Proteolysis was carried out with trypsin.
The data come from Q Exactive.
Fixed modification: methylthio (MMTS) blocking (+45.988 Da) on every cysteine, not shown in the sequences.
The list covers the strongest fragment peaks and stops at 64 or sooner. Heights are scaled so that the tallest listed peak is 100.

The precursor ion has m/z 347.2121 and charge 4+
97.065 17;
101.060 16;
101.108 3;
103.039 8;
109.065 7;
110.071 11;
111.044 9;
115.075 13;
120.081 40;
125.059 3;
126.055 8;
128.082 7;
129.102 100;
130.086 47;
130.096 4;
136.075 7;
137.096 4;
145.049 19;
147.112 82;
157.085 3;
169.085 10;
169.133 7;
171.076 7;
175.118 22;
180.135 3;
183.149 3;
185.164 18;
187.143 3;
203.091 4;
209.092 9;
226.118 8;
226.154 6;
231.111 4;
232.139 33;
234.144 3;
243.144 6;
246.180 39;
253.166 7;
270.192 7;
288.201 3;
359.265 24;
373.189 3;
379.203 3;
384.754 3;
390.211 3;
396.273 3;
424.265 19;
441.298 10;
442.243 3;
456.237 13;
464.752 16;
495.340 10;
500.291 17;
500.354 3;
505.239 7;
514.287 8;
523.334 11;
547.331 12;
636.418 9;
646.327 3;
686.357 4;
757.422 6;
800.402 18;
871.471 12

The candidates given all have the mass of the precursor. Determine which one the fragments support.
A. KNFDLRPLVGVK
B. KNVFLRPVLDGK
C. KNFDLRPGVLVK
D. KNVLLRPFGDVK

Result: C, KNFDLRPGVLVK. For the b and y ions, the match counts are 8 for A, 2 for B, 12 for C and 3 for D.

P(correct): 0.99
Interpreted peaks: 101.108: a1, 120.081: immonium F, 129.102: y1-H2O, 130.086: y1-NH3, 147.112: y1, 180.135: y3++, 226.118: b2-NH3, 243.144: b2, 246.180: y2, 359.265: y3, 373.189: b3-NH3, 379.203: b6-NH3++, 384.754: y7++, 390.211: b3, 424.265: internal-LRPG, 441.298: y8++, 456.237: b8-NH3++, 464.752: b8++, 505.239: b4, 514.287: b9++, 871.471: b7